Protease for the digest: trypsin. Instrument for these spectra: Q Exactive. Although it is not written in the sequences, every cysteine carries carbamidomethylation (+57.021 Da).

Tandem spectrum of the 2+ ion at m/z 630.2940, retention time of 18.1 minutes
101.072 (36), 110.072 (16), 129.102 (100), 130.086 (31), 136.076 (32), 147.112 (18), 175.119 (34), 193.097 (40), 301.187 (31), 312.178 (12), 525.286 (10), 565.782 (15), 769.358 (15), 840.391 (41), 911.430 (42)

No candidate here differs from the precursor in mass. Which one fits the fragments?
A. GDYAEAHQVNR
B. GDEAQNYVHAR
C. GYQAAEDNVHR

Best fit: C

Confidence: 0.99
Ions assigned: 175.12 is y1, 312.18 is y2, 525.29 is y4, 769.36 is y6, 840.39 is y7, 911.43 is y8, 193.10 is a2, 101.07 is Q immonium, 110.07 is H immonium, 136.08 is Y immonium